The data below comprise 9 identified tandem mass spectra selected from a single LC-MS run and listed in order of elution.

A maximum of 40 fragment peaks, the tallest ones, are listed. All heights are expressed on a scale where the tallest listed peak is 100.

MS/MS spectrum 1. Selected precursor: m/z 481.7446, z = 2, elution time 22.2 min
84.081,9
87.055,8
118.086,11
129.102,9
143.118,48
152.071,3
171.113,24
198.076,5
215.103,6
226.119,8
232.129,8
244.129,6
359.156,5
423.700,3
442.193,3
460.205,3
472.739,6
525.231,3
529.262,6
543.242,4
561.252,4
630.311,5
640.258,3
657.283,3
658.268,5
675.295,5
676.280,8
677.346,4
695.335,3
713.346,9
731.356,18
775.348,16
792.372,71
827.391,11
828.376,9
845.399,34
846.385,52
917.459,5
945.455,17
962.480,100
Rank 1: AVDKDTTNV
Confidence: 99%
PTMs: none; Bond coverage: 6 of 8; Species: Homo sapiens
Annotated peaks: {"imm(K-NH3)": 84.081, "imm(N)": 87.055, "y1": 118.086, "a2": 143.118, "b2": 171.113, "y2-NH3": 215.103, "y2": 232.129, "internal-DK": 244.129, "internal-DKD": 359.156, "internal-DKDT": 460.205, "p-H2O++": 472.739, "b5": 529.262, "b6": 630.311, "y6": 677.346, "b7-H2O": 713.346, "b7": 731.356, "y7-NH3": 775.348, "y7": 792.372, "b8-H2O": 827.391, "b8-NH3": 828.376, "b8": 845.399, "p": 962.480}

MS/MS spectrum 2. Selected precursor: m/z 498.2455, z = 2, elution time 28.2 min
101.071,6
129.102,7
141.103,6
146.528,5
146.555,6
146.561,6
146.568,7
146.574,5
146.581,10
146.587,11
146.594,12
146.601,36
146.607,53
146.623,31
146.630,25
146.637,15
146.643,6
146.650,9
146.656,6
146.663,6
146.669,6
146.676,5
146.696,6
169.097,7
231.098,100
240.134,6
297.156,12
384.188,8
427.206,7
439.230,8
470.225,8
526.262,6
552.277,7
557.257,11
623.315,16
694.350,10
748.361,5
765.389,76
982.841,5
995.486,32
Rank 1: AAPAQSPAAPD
Confidence: 99%
PTMs: none; Bond coverage: 6 of 10; Species: Homo sapiens
Annotated peaks: {"imm(Q)": 101.071, "internal-AP-CO": 141.103, "internal-AP": 169.097, "y2": 231.098, "b3": 240.134, "internal-PAQ": 297.156, "internal-PAQS": 384.188, "b5": 439.230, "y5": 470.225, "b6": 526.262, "internal-PAQSPA": 552.277, "y6": 557.257, "b7": 623.315, "b8": 694.350, "b9-NH3": 748.361, "b9": 765.389, "p": 995.486}

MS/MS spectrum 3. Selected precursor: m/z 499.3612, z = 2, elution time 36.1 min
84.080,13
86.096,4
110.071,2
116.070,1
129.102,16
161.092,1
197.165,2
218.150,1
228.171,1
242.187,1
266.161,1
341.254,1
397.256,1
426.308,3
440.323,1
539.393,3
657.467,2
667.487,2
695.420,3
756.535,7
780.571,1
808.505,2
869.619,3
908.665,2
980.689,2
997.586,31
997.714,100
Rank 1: KIVVKVLKA
Confidence: 90%
PTMs: none; Bond coverage: 7 of 8; Species: Homo sapiens
Annotated peaks: {"imm(K-NH3)": 84.080, "imm(L/I)": 86.096, "y2": 218.150, "b2": 242.187, "b3": 341.254, "b4": 440.323, "y6": 657.467, "b6": 667.487, "y7": 756.535, "b7": 780.571, "y8": 869.619, "b8": 908.665, "p": 997.714}

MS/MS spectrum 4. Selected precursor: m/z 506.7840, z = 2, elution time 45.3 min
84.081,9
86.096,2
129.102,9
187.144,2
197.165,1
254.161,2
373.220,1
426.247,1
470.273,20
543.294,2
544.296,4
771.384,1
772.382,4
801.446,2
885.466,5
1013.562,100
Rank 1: KLWDPRTP
Confidence: 90%
PTMs: none; Bond coverage: 3 of 7; Species: Homo sapiens
Annotated peaks: {"imm(K-NH3)": 84.081, "imm(L/I)": 86.096, "y3": 373.220, "y4": 470.273, "b4": 543.294, "y6": 771.384}

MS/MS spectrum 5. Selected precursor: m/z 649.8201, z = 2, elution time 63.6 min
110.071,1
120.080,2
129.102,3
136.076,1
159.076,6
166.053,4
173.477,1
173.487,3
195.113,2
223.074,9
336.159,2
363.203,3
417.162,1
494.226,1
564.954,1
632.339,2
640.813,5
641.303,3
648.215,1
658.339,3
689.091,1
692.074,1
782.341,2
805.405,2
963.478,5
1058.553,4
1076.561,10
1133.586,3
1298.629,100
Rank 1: KTGEEIFGTIGM(ox)
Confidence: 90%
PTMs: oxidation on M12; Bond coverage: 5 of 11; Species: Homo sapiens
Annotated peaks: {"imm(F)": 120.080, "y2-CH4SO": 159.076, "y1": 166.053, "y2": 223.074, "y3": 336.159, "internal-TGEE": 417.162, "y5": 494.226, "p-H2O++": 640.813, "y6": 641.303, "b6": 658.339, "b7": 805.405, "b9": 963.478, "b10-H2O": 1058.553, "b10": 1076.561, "b11": 1133.586, "p": 1298.629}

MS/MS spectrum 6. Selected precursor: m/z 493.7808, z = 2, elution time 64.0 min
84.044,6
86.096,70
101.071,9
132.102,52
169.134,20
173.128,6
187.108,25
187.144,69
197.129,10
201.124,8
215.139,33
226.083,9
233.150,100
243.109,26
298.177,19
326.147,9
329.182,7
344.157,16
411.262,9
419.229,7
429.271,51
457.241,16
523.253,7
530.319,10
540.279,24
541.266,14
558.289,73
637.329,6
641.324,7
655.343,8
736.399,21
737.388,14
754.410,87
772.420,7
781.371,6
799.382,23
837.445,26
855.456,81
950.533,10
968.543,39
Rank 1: TINQTPVTL
Confidence: 99%
PTMs: none; Bond coverage: 7 of 8; Species: Homo sapiens
Annotated peaks: {"imm(Q-NH3)": 84.044, "imm(L/I)": 86.096, "imm(Q)": 101.071, "y1": 132.102, "internal-VT-CO": 173.128, "a2": 187.144, "b2-H2O": 197.129, "internal-VT": 201.124, "b2": 215.139, "y2": 233.150, "internal-NQ": 243.109, "internal-TPV": 298.177, "internal-NQT-H2O": 326.147, "b3": 329.182, "internal-NQT": 344.157, "y4-H2O": 411.262, "y4": 429.271, "b4": 457.241, "y5": 530.319, "b5-H2O": 540.279, "b5-NH3": 541.266, "b5": 558.289, "b6-H2O": 637.329, "b6": 655.343, "b7-H2O": 736.399, "b7-NH3": 737.388, "b7": 754.410, "y7": 772.420, "b8-H2O": 837.445, "b8": 855.456}

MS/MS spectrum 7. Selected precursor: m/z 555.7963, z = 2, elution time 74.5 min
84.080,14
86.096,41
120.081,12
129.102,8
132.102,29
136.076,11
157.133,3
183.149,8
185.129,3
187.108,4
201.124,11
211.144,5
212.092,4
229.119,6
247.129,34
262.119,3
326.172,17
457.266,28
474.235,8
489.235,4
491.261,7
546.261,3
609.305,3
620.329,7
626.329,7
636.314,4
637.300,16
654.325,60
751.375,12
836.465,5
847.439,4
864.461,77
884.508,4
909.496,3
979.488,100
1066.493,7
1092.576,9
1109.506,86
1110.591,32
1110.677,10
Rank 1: KTFNYPLDL
Confidence: 99%
PTMs: none; Bond coverage: 5 of 8; Species: Homo sapiens
Annotated peaks: {"imm(K-NH3)": 84.080, "imm(L/I)": 86.096, "imm(F)": 120.081, "y1": 132.102, "imm(Y)": 136.076, "internal-PL-CO": 183.149, "internal-PL": 211.144, "y2-H2O": 229.119, "y2": 247.129, "internal-FN": 262.119, "internal-PLD": 326.172, "y4": 457.266, "b4-NH3": 474.235, "internal-YPLD": 489.235, "b4": 491.261, "y5": 620.329, "a5": 626.329, "b5-H2O": 636.314, "b5-NH3": 637.300, "b5": 654.325, "b6": 751.375, "a7": 836.465, "b7-NH3": 847.439, "b7": 864.461, "b8": 979.488, "p": 1110.591}

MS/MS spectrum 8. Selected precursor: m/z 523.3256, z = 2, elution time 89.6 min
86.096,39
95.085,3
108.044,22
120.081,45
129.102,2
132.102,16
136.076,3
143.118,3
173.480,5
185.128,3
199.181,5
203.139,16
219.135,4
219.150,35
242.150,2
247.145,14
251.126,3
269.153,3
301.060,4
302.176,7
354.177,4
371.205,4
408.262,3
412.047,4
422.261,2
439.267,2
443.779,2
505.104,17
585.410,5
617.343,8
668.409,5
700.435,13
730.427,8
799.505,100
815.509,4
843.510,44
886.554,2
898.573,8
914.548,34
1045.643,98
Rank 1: FVVDRLIAL
Confidence: 99%
PTMs: none; Bond coverage: 8 of 8; Species: Homo sapiens
Annotated peaks: {"imm(L/I)": 86.096, "imm(F)": 120.081, "y1": 132.102, "y2-H2O": 185.128, "y2": 203.139, "a2": 219.150, "b2": 247.145, "internal-VDR": 371.205, "b7++": 422.261, "y5": 585.410, "b5": 617.343, "y6": 700.435, "b6": 730.427, "y7": 799.505, "b7": 843.510, "a8": 886.554, "y8": 898.573, "b8": 914.548, "p": 1045.643}

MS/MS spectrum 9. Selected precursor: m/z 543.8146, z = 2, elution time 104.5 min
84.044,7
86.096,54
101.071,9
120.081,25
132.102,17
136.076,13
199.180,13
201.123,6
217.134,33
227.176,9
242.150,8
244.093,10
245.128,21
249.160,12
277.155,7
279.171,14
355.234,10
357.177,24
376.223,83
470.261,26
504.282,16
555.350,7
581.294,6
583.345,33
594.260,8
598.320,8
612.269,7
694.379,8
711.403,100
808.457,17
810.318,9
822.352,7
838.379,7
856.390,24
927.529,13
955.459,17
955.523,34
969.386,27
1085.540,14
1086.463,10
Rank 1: ILQDLQPFL
Confidence: 99%
PTMs: none; Bond coverage: 7 of 8; Species: Homo sapiens
Annotated peaks: {"imm(Q-NH3)": 84.044, "imm(L/I)": 86.096, "imm(Q)": 101.071, "imm(F)": 120.081, "y1": 132.102, "a2": 199.180, "internal-PF-CO": 217.134, "b2": 227.176, "internal-LQ": 242.150, "internal-QD": 244.093, "internal-PF": 245.128, "y2": 279.171, "b3": 355.234, "internal-LQD": 357.177, "y3": 376.223, "b4": 470.261, "y4": 504.282, "a5": 555.350, "b5": 583.345, "b6-NH3": 694.379, "b6": 711.403, "b7": 808.457, "a8": 927.529, "b8": 955.523}

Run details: The sample analysed here came from Homo sapiens. HLA-I complexes from SK-N-MC/HLA-A*02:01 cells were immunoprecipitated (bb7.2 then w6/32) and acid-eluted. Peptides were fractionated on monolithic C18 RP-HPLC into pools, then analysed label-free on an Orbitrap Fusion. Recorded for this sample: run type: fraction series; strain: SK-N-MC expressing HLA-A*02:01; material: cells; health: Ewing sarcoma; treatment: untreated; extract: HLA class I peptides (bb7.2 immunoprecipitation); fraction: 7. No protease was added before measurement. The instrument was Orbitrap Fusion.